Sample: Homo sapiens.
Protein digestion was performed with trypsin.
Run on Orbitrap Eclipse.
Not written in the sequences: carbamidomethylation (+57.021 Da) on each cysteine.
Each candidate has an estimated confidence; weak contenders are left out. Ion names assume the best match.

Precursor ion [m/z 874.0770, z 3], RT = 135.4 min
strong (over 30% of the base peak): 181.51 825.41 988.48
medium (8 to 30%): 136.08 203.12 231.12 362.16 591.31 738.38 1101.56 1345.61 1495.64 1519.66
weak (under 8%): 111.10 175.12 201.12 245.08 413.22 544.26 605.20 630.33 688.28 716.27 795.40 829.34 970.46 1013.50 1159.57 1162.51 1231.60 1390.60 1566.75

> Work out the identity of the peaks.
y1 +R	175.12
y5	591.31
y6 +F	738.38
y7 +S	825.41
y8 +Y	988.48
y9 +I	1101.56
y11 +DE	1345.61
b2 +MV	231.12
b3 +M	362.16
b11	1162.51
b13 +LD	1390.60
b14 +E	1519.66
y8-H2O	970.46
b5-H2O	544.26
a2	203.12
internal-IS	201.12
internal-ED	245.08
Imm-Y	136.08

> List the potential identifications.
MVMISLEGEDGLDEIYSFSESLR
ID confidence: confident, 99%

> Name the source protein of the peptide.
X-ray repair cross-complementing protein 5 (XRCC5, P13010), residues 210 to 232.

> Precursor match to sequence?
m/z calculated: 874.0768. Resulting error: +0.3 ppm.

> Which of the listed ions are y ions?
y1, y5, y6, y7, y8, y9 and y11.